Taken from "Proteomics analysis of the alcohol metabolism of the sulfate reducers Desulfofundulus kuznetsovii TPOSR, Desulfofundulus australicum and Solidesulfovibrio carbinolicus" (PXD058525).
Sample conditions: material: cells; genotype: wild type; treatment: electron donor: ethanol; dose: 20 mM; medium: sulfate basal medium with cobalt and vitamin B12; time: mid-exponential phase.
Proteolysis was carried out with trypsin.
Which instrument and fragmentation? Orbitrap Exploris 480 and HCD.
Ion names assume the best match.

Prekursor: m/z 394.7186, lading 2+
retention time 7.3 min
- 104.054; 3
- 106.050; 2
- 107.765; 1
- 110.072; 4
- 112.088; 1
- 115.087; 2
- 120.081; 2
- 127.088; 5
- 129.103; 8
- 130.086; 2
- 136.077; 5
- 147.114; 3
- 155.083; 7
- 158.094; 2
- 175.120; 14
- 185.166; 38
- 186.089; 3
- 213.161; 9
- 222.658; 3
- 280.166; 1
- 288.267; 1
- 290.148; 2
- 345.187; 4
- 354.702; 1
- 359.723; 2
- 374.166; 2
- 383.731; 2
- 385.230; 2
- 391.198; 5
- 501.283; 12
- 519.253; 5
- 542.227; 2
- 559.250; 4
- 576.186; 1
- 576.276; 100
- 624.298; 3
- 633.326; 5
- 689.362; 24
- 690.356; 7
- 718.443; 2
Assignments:
y1 175.120
y2 290.148
y3 391.198
y4 519.253
y5 576.276
y6 689.362
y6^2 345.187
b2 213.161
y1-NH3 158.094
y3-NH3 374.166
y5-NH3 559.250
a2 185.166
int(GQ) 186.089
immonium R-NH3 112.088
ID: VLGQTDR (near certain)
Elemental formula: C32H57N11O12; Theoretical neutral mass: 787.4188 Da; Precursor error: +4.9 ppm; Matched intensity: 71%; Cleavages seen: 6 of 6; Neutral mass: 787.423 Da; Residues the ladder does not order: none